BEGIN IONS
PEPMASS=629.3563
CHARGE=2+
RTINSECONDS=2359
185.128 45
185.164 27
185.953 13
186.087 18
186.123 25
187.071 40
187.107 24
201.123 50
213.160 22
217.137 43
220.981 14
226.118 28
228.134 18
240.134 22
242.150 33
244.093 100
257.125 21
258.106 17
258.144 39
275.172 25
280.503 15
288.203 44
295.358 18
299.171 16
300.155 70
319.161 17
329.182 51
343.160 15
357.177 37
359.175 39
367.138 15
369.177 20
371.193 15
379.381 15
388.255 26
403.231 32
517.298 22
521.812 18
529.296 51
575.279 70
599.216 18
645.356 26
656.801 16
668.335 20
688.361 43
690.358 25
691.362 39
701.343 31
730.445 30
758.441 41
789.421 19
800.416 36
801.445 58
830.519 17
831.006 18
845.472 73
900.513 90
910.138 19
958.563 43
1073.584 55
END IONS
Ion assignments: 185.13 [b2], 258.14 [y2-NH3], 275.17 [y2], 300.16 [b3], 329.18 [int SIQ], 371.19 [int IQE], 388.26 [y3], 517.30 [y4], 645.36 [y5], 758.44 [y6], 845.47 [y7], 958.56 [y8], 1073.58 [y9]
Best candidate: LADLSIQELQK
ID confidence: 0.99
Modified residues: none; Chemical formula: C55H96N14O19; Mass error: +0.3 ppm; Intensity explained: 27%; Cleavages seen: 8 of 10; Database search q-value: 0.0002; Species: Chlorobaculum tepidum; Order not fixed by the main ion series: L1-A2, Q10-K11
Probably mixed in: MLNVVGDPIDGK, 2+, precursor 629.33. Ions: 319.16 [y3], 359.18 [b3], 529.30 [y5], 701.34 [y7], 800.42 [y8]

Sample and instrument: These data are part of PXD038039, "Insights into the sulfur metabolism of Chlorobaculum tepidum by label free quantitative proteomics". The sample was prepared from Chlorobaculum tepidum TLS. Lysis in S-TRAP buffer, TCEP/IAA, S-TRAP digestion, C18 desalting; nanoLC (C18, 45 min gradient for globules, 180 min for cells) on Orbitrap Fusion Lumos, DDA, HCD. Proteolytic enzyme: trypsin. Peptides were fragmented with HCD.